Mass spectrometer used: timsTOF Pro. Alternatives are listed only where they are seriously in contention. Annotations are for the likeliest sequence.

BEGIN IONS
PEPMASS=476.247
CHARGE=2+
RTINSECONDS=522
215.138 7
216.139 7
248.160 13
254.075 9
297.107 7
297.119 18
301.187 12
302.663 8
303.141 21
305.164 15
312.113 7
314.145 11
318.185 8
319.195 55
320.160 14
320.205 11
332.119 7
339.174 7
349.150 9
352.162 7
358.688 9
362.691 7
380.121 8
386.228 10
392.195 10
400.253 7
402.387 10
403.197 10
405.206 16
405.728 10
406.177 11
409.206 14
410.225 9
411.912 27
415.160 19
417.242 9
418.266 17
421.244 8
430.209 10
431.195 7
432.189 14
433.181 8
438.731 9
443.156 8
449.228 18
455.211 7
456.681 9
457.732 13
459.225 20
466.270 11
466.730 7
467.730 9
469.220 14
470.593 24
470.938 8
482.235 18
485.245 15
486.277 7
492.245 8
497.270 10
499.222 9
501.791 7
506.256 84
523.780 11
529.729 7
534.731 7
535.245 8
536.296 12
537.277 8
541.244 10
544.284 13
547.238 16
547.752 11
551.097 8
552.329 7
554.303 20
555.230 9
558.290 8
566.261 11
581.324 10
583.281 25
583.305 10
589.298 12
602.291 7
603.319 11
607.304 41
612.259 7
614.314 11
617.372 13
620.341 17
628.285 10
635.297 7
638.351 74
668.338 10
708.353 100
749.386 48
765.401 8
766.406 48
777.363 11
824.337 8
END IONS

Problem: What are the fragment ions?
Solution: 248.160 (y2), 319.195 (y3), 418.266 (y4), 581.324 (y5), 638.351 (y6), 766.406 (y7), 314.145 (b3), 301.187 (y3-H2O), 400.253 (y4-H2O), 620.341 (y6-H2O), 749.386 (y7-NH3), 438.731 (y8-H2O++), 297.119 (b3-NH3), 467.730 (precursor-NH3++), 320.160 (internal GYV), 349.150 (internal QGY)

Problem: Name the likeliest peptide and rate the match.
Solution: GQQGYVATK
Confidence: 0.99

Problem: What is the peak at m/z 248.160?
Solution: The peak at m/z 248.160 is y2: the last 2 residues (TK), charge 1+.